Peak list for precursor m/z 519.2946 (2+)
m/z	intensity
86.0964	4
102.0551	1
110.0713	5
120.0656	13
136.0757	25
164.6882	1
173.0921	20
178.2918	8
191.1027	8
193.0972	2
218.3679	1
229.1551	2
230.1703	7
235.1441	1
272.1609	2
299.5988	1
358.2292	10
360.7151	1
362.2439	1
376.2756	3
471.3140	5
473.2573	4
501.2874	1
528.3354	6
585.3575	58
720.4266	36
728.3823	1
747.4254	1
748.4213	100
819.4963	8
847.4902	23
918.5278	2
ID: [+229.1629]-QLGGYVAT
P(correct): 0.99
Mods: a TMT 6/10/11-plex tag on the N-terminus; Theoretical neutral mass: 1036.5756 Da; Bonds covered: 7 of 7; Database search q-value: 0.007; Source protein: Regucalcin (Rgn, Q64374); Location: 65-72; Taxon: Mus musculus; Observed mass: 1036.575 Da; Residues the ladder does not order: none
Assignments: imm L/I at 86.0964, y1-H2O at 102.0551, y1 at 120.0656, imm Y at 136.0757, y2-H2O at 173.0921, y2 at 191.1027, intact tag at 230.1703, y3-H2O at 272.1609, b1 at 358.2292, b2 at 471.3140, b3 at 528.3354, b4 at 585.3575, a5 at 720.4266, b5 at 748.4213, a6 at 819.4963, b6 at 847.4902, b7 at 918.5278

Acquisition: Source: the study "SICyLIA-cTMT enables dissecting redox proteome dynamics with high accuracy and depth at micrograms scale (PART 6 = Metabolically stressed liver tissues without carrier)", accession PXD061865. Species sampled: Mus musculus. Conditions of this sample: strain: C57BL/6J background; material: liver; tmt channels: wild type and ob/ob mouse livers. The digestion used trypsin. The spectra were recorded on Orbitrap Fusion Lumos. These are deconvoluted peaks, so an ion of higher charge, the precursor included, can appear at its 1+ m/z.